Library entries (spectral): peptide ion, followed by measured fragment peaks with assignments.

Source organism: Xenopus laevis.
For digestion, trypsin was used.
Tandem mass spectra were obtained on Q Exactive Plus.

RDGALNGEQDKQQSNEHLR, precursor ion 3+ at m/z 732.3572
mz[628.305] = 100,
mz[727.010] = 95,
mz[883.438] = 85 <y7>,
mz[1011.494] = 79 <y8>,
mz[755.380] = 72 <y6>,
mz[1057.457] = 64,
mz[814.368] = 40,
mz[175.119] = 38 <y1>,
mz[657.310] = 38,
mz[513.278] = 37 <b5>,
mz[425.262] = 34 <y3>,
mz[942.429] = 32,
mz[784.873] = 31 <y13^2+>,
mz[570.301] = 24 <y9^2+>,
mz[994.469] = 24 <y8-NH3>,
mz[721.343] = 19,
mz[648.303] = 19 <b12-NH3^2+>,
mz[438.847] = 19,
mz[668.354] = 19 <y5>,
mz[1185.549] = 18,
mz[497.743] = 17 <y8-NH3^2+>,
mz[288.203] = 16 <y2>,
mz[866.417] = 16 <y7-NH3>,
mz[226.119] = 16,
mz[726.682] = 16 <precursor-NH3^3+>,
mz[685.324] = 15,
mz[400.194] = 14 <b4>,
mz[497.250] = 13 <y8-H2O^2+>,
mz[1254.617] = 13 <y10>,
mz[272.135] = 13 <b2>,
mz[601.792] = 12,
mz[485.283] = 12 <a5>,
mz[1139.589] = 11 <y9>,
mz[1074.487] = 11,
mz[1040.431] = 10,
mz[721.008] = 10,
mz[244.129] = 10 <int DK>,
mz[611.279] = 10,
mz[639.788] = 9,
mz[721.665] = 9,
mz[554.307] = 9 <y4>,
mz[914.429] = 9,
mz[561.786] = 8 <y9-NH3^2+>,
mz[1011.965] = 8,
mz[955.427] = 8,
mz[842.386] = 8,
mz[686.317] = 8,
mz[354.176] = 8,
mz[865.422] = 8 <y7-H2O>,
mz[531.287] = 7,
mz[776.366] = 7 <y13-NH3^2+>,
mz[244.092] = 7 <int QD>,
mz[627.813] = 7 <y10^2+>,
mz[977.446] = 7,
mz[456.856] = 7,
mz[498.238] = 7,
mz[683.328] = 7 <y11-NH3^2+>,
mz[993.482] = 4 <y8-H2O>,
mz[691.849] = 4,
mz[941.437] = 4 <b9>,
mz[372.192] = 4,
mz[593.278] = 4,
mz[433.708] = 4 <y7-NH3^2+>,
mz[337.150] = 4
How sure: almost certain

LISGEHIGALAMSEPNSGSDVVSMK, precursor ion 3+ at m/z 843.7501
mz[1120.537] = 100 <y11>,
mz[1062.593] = 67 <b11>,
mz[560.767] = 53 <y11^2+>,
mz[365.184] = 43 <y3>,
mz[909.433] = 41 <y9>,
mz[199.180] = 38 <a2>,
mz[991.559] = 37 <b10>,
mz[1023.478] = 34 <y10>,
mz[722.794] = 34,
mz[878.467] = 31 <b9>,
mz[765.388] = 30 <y7>,
mz[221.128] = 28,
mz[212.103] = 25 <int PN>,
mz[822.400] = 25 <y8>,
mz[1081.330] = 22,
mz[1267.396] = 22,
mz[1409.699] = 21 <b14>,
mz[558.214] = 21 <int PNSGSD>,
mz[949.504] = 20,
mz[563.319] = 20 <y5>,
mz[637.331] = 19 <b6>,
mz[836.424] = 19,
mz[1262.656] = 19 <b13-H2O>,
mz[552.259] = 19 <y11-NH3^2+>,
mz[464.255] = 19 <y4>,
mz[354.865] = 18,
mz[227.174] = 17 <b2>,
mz[1193.643] = 16 <b12>,
mz[750.421] = 16 <b7>,
mz[249.122] = 16,
mz[1336.609] = 15 <y13>,
mz[823.394] = 14,
mz[1103.506] = 9 <y11-NH3>,
mz[826.391] = 9 <y16^2+>,
mz[175.119] = 9,
mz[1391.692] = 9 <b14-H2O>,
mz[1036.486] = 9,
mz[1439.486] = 9,
mz[1410.721] = 9,
mz[1064.605] = 9,
mz[626.335] = 8,
mz[299.134] = 8 <int PNS>,
mz[967.462] = 8,
mz[452.840] = 8,
mz[272.106] = 8,
mz[1338.448] = 8,
mz[332.159] = 7,
mz[807.435] = 7 <b8>,
mz[850.477] = 7 <a9>,
mz[201.069] = 7,
mz[217.082] = 6 <int SE>,
mz[751.412] = 6,
mz[756.360] = 6,
mz[678.346] = 6 <y6>,
mz[512.293] = 6,
mz[680.273] = 5,
mz[330.110] = 5,
mz[911.431] = 5,
mz[403.200] = 5 <int LAMS>,
mz[288.204] = 5,
mz[199.070] = 5 <int SE-H2O>,
mz[356.161] = 5,
mz[278.153] = 5 <y2>,
mz[215.138] = 4
How sure: almost certain

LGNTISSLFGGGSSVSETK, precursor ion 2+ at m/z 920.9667
mz[1342.646] = 100 <y14>,
mz[1055.498] = 95 <y11>,
mz[908.433] = 69 <y10>,
mz[430.860] = 65,
mz[368.194] = 55 <b4-H2O>,
mz[386.206] = 52 <b4>,
mz[1255.606] = 50 <y13>,
mz[464.237] = 47 <y4>,
mz[332.883] = 46,
mz[248.160] = 34 <y2>,
mz[1168.588] = 27 <y12>,
mz[350.896] = 17,
mz[285.155] = 17 <b3>,
mz[650.339] = 15 <y6>,
mz[851.409] = 13 <y9>,
mz[273.119] = 13 <int GNT>,
mz[737.362] = 13 <y7>,
mz[481.277] = 11 <b5-H2O>,
mz[358.209] = 10 <a4>,
mz[255.110] = 10 <int GNT-H2O>,
mz[1455.731] = 10 <y15>,
mz[725.344] = 10,
mz[136.940] = 9,
mz[844.413] = 9,
mz[563.305] = 9 <y5>,
mz[550.298] = 9,
mz[454.266] = 9,
mz[471.289] = 9,
mz[147.112] = 8 <y1>
How sure: almost certain